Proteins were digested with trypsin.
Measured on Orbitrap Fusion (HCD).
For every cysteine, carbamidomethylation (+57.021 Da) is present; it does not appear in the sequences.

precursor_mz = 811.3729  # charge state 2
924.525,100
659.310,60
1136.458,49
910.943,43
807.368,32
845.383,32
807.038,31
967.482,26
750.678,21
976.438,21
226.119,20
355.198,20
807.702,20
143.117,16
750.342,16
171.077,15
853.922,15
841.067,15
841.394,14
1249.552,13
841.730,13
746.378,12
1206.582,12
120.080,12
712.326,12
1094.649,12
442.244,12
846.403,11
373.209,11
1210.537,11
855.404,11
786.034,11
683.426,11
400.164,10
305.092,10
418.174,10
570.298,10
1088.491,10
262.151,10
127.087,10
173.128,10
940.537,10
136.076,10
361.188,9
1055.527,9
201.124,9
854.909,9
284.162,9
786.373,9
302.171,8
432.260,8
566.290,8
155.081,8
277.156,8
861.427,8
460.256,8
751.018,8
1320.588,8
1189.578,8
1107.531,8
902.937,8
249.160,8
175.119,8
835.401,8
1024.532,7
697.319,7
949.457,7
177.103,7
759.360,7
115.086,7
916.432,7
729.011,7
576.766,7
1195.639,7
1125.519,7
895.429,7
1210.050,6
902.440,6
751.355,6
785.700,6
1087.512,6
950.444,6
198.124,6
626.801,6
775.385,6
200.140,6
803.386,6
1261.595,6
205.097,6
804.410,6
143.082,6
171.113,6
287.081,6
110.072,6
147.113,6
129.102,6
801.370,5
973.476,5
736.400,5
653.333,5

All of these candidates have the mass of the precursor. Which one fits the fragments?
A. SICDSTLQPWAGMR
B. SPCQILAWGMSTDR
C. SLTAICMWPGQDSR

Which one? C, SLTAICMWPGQDSR. b and y ions with a match: 3 for A, 1 for B and 11 for C.

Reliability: very strong
Peak annotations: 659.310 y6, 1136.458 y9, 845.383 y7, 976.438 y8, 355.198 b4-18, 1249.552 y10, 373.209 b4, 262.151 y2, 173.128 a2, 201.124 b2, 284.162 b3-18, 302.171 b3, 1320.588 y11, 175.119 y1, 759.360 b7-18